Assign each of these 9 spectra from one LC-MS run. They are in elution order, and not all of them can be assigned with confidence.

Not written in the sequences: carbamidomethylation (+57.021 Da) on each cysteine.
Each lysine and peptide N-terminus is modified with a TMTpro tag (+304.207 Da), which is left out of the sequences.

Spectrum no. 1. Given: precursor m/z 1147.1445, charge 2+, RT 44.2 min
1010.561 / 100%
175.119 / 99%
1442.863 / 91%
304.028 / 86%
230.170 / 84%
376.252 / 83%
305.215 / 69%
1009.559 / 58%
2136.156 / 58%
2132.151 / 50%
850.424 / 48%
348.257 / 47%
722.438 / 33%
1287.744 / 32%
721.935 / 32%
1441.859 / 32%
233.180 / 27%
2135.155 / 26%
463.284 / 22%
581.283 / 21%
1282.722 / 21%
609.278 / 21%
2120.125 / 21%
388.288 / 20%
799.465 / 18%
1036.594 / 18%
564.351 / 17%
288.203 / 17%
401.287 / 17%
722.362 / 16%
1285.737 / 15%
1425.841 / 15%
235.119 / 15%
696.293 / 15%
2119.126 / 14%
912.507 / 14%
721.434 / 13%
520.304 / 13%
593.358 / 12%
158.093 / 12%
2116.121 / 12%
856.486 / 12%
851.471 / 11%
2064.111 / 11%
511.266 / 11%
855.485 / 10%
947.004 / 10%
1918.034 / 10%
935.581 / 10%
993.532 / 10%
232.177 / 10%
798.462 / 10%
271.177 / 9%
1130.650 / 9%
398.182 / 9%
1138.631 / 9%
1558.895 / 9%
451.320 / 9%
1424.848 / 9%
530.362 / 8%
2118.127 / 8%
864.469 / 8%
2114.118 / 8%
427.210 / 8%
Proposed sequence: ASGTNDKPGGPHYILR as its M+2 isotope
Estimated probability: 0.99
Calculated mass: 2290.2679 Da
Ion assignments: 1010.561 (y9 13C), 175.119 (y1), 1442.863 (y10 13C), 376.252 (b1), 305.215 (cleaved tag), 1009.559 (y9), 850.424 (b6), 348.257 (a1), 722.438 (y10++ 13C2), 721.935 (y10++ 13C), 1441.859 (y10), 463.284 (b2), 1282.722 (b7), 609.278 (internal PGGPHY), 799.465 (y6 13C), 564.351 (y4), 288.203 (y2), 401.287 (y3), 912.507 (y8), 721.434 (y10++), 520.304 (b3), 158.093 (y1-NH3), 856.486 (y7 13C), 511.266 (internal PHYI), 855.485 (y7), 993.532 (b14-H2O++), 798.462 (y6), 271.177 (y2-NH3), 398.182 (internal PHY), 864.469 (b12++)

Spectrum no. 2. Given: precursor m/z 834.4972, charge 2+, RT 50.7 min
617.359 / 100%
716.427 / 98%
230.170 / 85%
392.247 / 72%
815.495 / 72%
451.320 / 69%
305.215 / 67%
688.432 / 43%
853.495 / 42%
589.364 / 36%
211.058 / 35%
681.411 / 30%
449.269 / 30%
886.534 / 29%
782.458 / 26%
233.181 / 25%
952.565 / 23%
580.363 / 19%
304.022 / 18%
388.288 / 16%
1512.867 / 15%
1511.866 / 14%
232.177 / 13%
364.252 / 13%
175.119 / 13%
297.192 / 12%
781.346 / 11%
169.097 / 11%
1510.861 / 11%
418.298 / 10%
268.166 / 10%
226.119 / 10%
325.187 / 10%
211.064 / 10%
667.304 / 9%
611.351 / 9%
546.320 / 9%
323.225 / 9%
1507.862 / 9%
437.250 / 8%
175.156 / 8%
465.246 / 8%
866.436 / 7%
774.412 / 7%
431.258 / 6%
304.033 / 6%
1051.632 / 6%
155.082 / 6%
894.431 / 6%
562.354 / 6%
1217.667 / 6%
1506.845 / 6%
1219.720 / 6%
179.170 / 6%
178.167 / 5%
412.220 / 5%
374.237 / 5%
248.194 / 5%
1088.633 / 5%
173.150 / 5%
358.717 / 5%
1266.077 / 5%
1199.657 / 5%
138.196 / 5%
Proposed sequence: SGPAVVATTEK
Estimated probability: 0.99
Calculated mass: 1666.9751 Da
Precursor error: +2.9 ppm
Ion assignments: 617.359 (b4), 716.427 (b5), 392.247 (b1), 815.495 (b6), 451.320 (y1), 305.215 (cleaved tag), 688.432 (a5), 853.495 (y5), 589.364 (a4), 681.411 (y3), 449.269 (b2), 886.534 (b7), 782.458 (y4), 952.565 (y6), 580.363 (y2), 364.252 (a1), 169.097 (internal PA), 268.166 (internal PAV), 226.119 (internal GPA), 325.187 (internal GPAV), 546.320 (b3), 431.258 (b2-H2O), 1051.632 (y7), 155.082 (internal GP), 562.354 (y2-H2O), 1217.667 (b10), 1219.720 (y9), 1088.633 (b9), 1199.657 (b10-H2O)

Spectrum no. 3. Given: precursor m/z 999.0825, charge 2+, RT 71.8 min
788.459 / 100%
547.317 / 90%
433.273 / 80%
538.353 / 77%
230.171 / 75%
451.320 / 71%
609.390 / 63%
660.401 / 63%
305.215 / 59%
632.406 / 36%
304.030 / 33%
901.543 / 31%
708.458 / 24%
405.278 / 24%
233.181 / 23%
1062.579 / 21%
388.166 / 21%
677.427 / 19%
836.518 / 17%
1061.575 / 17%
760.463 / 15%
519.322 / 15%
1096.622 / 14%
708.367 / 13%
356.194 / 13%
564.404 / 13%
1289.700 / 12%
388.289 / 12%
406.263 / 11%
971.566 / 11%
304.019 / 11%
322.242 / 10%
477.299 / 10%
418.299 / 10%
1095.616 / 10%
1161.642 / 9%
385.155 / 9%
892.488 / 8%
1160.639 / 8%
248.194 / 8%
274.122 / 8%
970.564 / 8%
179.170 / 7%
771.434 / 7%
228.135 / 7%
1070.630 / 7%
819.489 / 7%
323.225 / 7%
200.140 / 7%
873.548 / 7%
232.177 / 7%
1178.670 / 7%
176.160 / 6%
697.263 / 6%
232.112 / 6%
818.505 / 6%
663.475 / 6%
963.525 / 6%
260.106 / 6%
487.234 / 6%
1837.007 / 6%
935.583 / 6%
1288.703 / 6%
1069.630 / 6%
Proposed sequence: QNLQICVQVASK as its M+1 isotope
Estimated probability: 0.90
Calculated mass: 1995.1432 Da
Ion assignments: 788.459 (b4), 547.317 (b2), 433.273 (b1), 538.353 (y2), 451.320 (y1), 609.390 (y3), 660.401 (b3), 305.215 (cleaved tag), 632.406 (a3), 901.543 (b5), 708.458 (y4), 405.278 (a1), 1062.579 (b6 13C), 388.166 (internal CVQ), 836.518 (y5), 1061.575 (b6), 760.463 (a4), 519.322 (a2), 1096.622 (y7 13C), 356.194 (internal NLQ), 1289.700 (b8 13C), 1095.616 (y7), 1161.642 (b7 13C), 1160.639 (b7), 274.122 (internal IC), 771.434 (b4-NH3), 228.135 (internal NL), 819.489 (y5-NH3), 200.140 (internal NL-CO), 873.548 (a5), 232.112 (internal CV-CO), 818.505 (y5-H2O), 260.106 (internal CV), 487.234 (internal CVQV), 935.583 (y6), 1288.703 (b8)

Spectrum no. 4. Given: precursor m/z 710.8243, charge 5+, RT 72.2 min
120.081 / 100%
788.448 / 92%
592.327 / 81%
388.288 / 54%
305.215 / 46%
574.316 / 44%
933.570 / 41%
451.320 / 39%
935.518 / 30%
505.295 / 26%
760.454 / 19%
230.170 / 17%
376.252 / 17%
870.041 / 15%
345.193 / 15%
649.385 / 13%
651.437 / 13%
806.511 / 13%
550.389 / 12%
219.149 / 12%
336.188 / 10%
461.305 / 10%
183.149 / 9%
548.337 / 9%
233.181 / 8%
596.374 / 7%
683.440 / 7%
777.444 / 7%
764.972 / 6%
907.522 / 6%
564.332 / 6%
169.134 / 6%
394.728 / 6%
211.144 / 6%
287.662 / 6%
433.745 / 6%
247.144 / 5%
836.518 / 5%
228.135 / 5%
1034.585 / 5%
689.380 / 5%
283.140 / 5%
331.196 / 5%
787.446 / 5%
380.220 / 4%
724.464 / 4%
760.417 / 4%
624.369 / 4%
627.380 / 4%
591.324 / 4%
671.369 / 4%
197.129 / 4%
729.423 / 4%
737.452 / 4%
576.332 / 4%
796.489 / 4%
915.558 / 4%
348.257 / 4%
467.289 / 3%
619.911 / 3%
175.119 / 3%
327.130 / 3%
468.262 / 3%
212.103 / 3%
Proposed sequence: AESPVFVQTDKPIYKPGQTVK as its M+1 isotope
Estimated probability: 0.99
Calculated mass: 3548.0760 Da
Ion assignments: 120.081 (imm(F)), 788.448 (b5), 592.327 (b3), 305.215 (cleaved tag), 574.316 (b3-H2O), 933.570 (y6), 451.320 (y1), 935.518 (b6), 505.295 (b2), 760.454 (a5), 376.252 (b1), 870.041 (y10++), 649.385 (internal TDK), 651.437 (y3), 806.511 (internal KPIY), 550.389 (y2), 219.149 (internal VF-CO), 183.149 (internal PI-CO), 548.337 (internal DK), 596.374 (internal YK), 683.440 (y7++), 777.444 (internal QTDK), 764.972 (y8++), 907.522 (a6), 564.332 (a3), 169.134 (internal PV-CO), 211.144 (internal PI), 247.144 (internal VF), 836.518 (y5), 228.135 (internal VQ), 1034.585 (b7), 689.380 (b4), 283.140 (internal PGQ), 724.464 (y11+++), 671.369 (b4-H2O), 197.129 (internal PV), 796.489 (y13+++), 915.558 (y6-H2O), 348.257 (a1), 467.289 (y6++)

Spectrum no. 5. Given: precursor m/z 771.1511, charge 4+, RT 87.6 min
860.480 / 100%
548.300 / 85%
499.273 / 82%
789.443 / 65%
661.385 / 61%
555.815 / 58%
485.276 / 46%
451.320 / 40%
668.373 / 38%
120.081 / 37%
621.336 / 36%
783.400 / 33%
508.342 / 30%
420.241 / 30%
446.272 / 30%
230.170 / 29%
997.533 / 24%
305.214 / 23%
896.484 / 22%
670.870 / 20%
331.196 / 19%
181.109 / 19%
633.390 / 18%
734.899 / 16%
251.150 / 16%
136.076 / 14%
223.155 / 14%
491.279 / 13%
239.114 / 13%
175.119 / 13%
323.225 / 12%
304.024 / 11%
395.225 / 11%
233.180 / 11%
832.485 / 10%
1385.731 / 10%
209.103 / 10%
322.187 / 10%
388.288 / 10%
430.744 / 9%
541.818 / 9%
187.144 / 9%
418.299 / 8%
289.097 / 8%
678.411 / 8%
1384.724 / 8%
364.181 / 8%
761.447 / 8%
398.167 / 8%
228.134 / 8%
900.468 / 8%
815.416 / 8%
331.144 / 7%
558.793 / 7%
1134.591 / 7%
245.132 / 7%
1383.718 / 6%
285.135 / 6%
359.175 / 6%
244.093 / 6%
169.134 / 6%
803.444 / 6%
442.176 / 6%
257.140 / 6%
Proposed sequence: DAGLQAHLMVQCLGFH[Oxidation]TPDCGK as its M+2 isotope
Estimated probability: 0.70
Competing matches: DAGLQAHLMVQCLGFHTP[Oxidation]DCGK as its M+2 isotope 0.15
Ion assignments for the leading candidate: 860.480 (b6), 548.300 (b3), 499.273 (b7++), 789.443 (b5), 661.385 (b4), 555.815 (b8++), 451.320 (y1), 668.373 (y3), 120.081 (imm(F)), 621.336 (b9++), 783.400 (y4), 508.342 (y2), 420.241 (b1), 997.533 (b7), 305.214 (cleaved tag), 670.870 (b10++), 181.109 (internal AH-CO), 633.390 (a4), 734.899 (b11++), 251.150 (internal HL), 223.155 (internal HL-CO), 491.279 (b2), 832.485 (a6), 209.103 (internal AH), 322.187 (internal AHL), 289.097 (internal QC), 761.447 (a5), 228.134 (internal VQ), 331.144 (internal CLG), 245.132 (internal LM), 359.175 (internal MVQ)

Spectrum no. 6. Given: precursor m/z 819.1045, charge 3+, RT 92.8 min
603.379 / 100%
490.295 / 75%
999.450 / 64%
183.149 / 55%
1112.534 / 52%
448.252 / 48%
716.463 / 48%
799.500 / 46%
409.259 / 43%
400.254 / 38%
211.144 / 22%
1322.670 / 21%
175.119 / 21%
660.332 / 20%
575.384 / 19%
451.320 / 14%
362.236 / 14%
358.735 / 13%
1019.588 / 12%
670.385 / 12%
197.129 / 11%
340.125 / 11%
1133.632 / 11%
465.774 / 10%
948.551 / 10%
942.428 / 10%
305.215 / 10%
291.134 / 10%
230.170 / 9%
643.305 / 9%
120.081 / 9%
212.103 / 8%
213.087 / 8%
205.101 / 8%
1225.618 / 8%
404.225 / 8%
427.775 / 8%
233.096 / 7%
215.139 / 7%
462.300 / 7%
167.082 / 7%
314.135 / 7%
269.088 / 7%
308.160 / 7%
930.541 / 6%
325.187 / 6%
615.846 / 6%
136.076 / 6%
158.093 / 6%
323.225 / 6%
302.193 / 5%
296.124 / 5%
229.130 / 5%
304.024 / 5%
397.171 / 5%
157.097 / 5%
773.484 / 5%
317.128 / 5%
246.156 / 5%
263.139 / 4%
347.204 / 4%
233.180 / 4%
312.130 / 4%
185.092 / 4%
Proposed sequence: GQILTMANPIIGN[Ammonia-loss]GGAPDTTAR
Estimated probability: 0.70
Competing matches: another sequence or form 0.30
Ion assignments: 603.379 (b3), 490.295 (b2), 999.450 (y11), 183.149 (internal PI-CO), 1112.534 (y12), 448.252 (y4), 716.463 (b4), 799.500 (b5-H2O), 211.144 (internal PI), 1322.670 (y14), 175.119 (y1), 660.332 (y6), 575.384 (a3), 362.236 (b1), 1019.588 (b7), 197.129 (internal LT-H2O), 1133.632 (b8), 948.551 (b6), 942.428 (y10), 305.215 (cleaved tag), 643.305 (y6-NH3), 212.103 (internal NP), 213.087 (internal PD), 205.101 (internal TM-CO), 1225.618 (y13), 233.096 (internal TM), 215.139 (internal LT), 462.300 (a2), 314.135 (internal PDT), 269.088 (internal GN[Ammonia-loss]GG), 930.541 (b6-H2O), 325.187 (internal NPI), 158.093 (y1-NH3), 296.124 (internal PDT-H2O), 229.130 (y2-NH3), 317.128 (internal MAN), 246.156 (y2), 347.204 (y3), 185.092 (internal PD-CO)

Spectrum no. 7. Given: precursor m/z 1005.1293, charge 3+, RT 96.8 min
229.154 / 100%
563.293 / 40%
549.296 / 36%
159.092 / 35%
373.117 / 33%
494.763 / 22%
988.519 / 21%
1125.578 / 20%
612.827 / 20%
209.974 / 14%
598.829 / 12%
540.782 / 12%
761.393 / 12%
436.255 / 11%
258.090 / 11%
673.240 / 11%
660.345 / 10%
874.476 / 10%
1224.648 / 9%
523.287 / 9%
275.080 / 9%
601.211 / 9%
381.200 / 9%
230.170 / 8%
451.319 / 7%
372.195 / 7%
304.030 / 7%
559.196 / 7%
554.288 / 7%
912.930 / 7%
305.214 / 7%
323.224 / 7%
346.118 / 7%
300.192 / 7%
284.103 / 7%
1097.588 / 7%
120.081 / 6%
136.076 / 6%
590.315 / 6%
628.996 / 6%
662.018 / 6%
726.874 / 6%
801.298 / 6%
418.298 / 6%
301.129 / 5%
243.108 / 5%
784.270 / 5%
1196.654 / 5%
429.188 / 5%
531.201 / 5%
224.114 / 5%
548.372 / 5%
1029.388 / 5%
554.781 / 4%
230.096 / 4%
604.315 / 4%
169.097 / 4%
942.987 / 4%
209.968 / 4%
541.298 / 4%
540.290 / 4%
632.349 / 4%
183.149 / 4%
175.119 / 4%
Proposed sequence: MSHTLNHVPMPCDWNQWNCAPL as its M+1 isotope
Estimated probability: 0.98
Calculated mass: 3011.3624 Da
Ion assignments: 229.154 (y2), 563.293 (b7++), 159.092 (imm(W)), 373.117 (internal PCD), 494.763 (b6++), 988.519 (b6), 1125.578 (b7), 612.827 (b8++), 761.393 (b4), 436.255 (b1), 258.090 (internal PC), 673.240 (internal PCDWN), 660.345 (b3), 874.476 (b5), 1224.648 (b8), 523.287 (b2), 275.080 (internal NC), 601.211 (internal PMPCD), 381.200 (b4++), 372.195 (b4-H2O++), 559.196 (internal PCDW), 554.288 (b7-H2O++), 912.930 (b13++), 305.214 (cleaved tag), 346.118 (internal NCA), 300.192 (y3), 1097.588 (a7), 726.874 (b10++), 801.298 (internal PCDWNQ), 301.129 (internal WN), 243.108 (internal NQ), 1196.654 (a8), 429.188 (internal WNQ), 554.781 (b7-NH3++), 230.096 (internal PC-CO), 604.315 (b8-NH3++), 169.097 (internal AP), 632.349 (a3)

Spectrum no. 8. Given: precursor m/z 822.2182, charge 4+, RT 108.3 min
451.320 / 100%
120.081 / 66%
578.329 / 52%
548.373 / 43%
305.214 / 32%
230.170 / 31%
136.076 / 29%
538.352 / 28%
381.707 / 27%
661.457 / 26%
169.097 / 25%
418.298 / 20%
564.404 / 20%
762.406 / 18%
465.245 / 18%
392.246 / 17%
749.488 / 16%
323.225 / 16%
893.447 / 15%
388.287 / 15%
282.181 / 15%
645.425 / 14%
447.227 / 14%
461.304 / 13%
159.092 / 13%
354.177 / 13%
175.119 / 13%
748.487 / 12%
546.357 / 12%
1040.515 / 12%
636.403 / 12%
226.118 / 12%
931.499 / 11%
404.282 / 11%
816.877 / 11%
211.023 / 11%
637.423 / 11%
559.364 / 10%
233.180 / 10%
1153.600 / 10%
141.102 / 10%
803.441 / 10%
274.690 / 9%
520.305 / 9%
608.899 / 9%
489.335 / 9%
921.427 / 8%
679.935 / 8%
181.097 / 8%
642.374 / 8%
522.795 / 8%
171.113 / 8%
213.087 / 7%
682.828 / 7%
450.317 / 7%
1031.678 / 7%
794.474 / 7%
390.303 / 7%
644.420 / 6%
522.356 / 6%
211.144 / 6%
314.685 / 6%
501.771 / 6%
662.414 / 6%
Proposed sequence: CLPQQIVFYIGHGELGHPAILVSK as its M+1 isotope
Estimated probability: 0.90
Calculated mass: 3283.8401 Da
Ion assignments: 451.320 (y1), 120.081 (imm(F)), 578.329 (b2), 305.214 (cleaved tag), 136.076 (imm(Y)), 538.352 (y2), 465.245 (b1), 282.181 (internal PAI), 354.177 (internal PQQ), 931.499 (b5), 637.423 (y3), 803.441 (b4), 1031.678 (y7)

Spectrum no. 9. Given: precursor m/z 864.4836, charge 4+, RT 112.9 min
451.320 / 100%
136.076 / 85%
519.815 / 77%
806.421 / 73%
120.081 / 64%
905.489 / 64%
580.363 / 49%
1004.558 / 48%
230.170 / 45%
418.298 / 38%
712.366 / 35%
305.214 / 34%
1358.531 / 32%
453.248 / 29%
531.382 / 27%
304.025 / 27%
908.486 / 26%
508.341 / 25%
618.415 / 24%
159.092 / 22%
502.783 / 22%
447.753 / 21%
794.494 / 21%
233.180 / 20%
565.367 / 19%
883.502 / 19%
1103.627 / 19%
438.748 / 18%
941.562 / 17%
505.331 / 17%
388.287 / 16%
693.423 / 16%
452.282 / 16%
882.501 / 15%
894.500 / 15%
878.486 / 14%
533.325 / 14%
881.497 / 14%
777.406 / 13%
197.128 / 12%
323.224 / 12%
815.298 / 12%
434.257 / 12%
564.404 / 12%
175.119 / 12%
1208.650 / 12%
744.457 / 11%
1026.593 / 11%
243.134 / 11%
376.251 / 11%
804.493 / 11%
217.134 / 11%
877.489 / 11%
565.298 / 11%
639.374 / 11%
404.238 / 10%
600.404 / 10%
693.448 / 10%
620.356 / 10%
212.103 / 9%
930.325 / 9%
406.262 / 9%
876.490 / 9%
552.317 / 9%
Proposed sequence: KWDPFYSEILGRPTTLAETMGK as its M+2 isotope
Estimated probability: 0.60
Competing matches: another sequence or form 0.40
Ion assignments: 451.320 (y1), 136.076 (imm(Y)), 519.815 (b3++), 120.081 (imm(F)), 1004.558 (y16++), 305.214 (cleaved tag), 508.341 (y2), 159.092 (imm(W))

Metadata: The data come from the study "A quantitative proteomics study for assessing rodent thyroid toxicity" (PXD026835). This sample is of Rattus norvegicus origin. Male Wistar rats were fed the direct thyroid toxicant propylthiouracil or the indirect toxicant phenytoin at two doses for 2 or 4 weeks, or 4 weeks plus 2 weeks recovery, with vehicle-diet controls, to study thyroid toxicity by multi-omics. Liver and thyroid proteomes were measured in TMTpro 16-plex mixes, each combining treatment groups, controls and a pooled reference. The runs here are the two fractions of one liver TMT mix. The sample: strain: Wistar (RjHan:WI), male; material: liver; fraction: 1. Digest: trypsin. Fragmentation by HCD; spectra measured on Q Exactive HF.